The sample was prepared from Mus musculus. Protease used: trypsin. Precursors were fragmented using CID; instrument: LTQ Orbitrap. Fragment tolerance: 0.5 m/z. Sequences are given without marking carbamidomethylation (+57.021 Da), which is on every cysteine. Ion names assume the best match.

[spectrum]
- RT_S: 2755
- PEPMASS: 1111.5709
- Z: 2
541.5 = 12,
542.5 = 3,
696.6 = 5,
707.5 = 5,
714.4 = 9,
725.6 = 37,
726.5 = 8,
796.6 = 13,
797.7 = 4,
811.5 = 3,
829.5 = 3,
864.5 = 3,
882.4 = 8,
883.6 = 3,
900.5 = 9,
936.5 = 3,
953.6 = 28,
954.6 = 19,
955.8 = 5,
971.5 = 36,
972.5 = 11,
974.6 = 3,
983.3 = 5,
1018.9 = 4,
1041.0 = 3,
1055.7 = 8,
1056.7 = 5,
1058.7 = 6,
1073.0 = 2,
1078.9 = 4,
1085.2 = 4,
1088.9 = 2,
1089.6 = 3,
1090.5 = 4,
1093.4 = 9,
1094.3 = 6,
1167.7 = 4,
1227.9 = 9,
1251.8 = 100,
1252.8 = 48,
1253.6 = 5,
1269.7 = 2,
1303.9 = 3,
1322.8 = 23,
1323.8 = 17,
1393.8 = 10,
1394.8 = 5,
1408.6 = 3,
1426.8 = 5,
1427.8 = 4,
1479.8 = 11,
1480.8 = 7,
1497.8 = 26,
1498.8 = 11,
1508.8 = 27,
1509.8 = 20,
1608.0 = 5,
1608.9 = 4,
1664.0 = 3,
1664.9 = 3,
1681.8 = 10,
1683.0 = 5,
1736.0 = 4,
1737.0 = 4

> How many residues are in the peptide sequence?
A total of 24 residues.

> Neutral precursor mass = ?
Neutral mass: 2221.127 Da; formula: (m/z − 1.00728) × 2.

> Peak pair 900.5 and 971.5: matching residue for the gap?
The difference is 71.0, which corresponds to alanine (A), residue mass 71.0.

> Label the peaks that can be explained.
y5: 541.5
y7 +PS: 725.6
y8 +A: 796.6
y11 +TSA: 1055.7
y13 +PV: 1251.8
y14 +A: 1322.8
y15 +A: 1393.8
y16 +D: 1508.8
y17 +V: 1608.0
y18 +Q: 1736.0
y21++ +GTA: 983.3
b8: 714.4
b9 +D: 829.5
b10 +A: 900.5
b11 +A: 971.5
b13 +PV: 1167.7
b16 +TSA: 1426.8
b17 +A: 1497.8
b19 +PS: 1681.8
y7-H2O: 707.5
b9-H2O: 811.5
b10-H2O: 882.4
b11-H2O: 953.6
b17-H2O: 1479.8
b19-H2O: 1664.0
y5 isotope: 542.5
y7 isotope: 726.5
y8 isotope: 797.7
b11 isotope: 972.5
y11 isotope: 1056.7
y13 isotope: 1252.8
y14 isotope: 1323.8
y15 isotope: 1394.8
b16 isotope: 1427.8
b17 isotope: 1498.8
y16 isotope: 1509.8
y17 isotope: 1608.9
b19 isotope: 1683.0
y18 isotope: 1737.0

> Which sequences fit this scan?
DAAGTAQVDAAPVTSAAPSPPVTK
ID confidence: secure

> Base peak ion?
Identity of m/z 1251.8: y13 - the last 13 residues (PVTSAAPSPPVTK), charge 1+.

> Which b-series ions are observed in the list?
b8, b9, b10, b11, b13, b16, b17 and b19.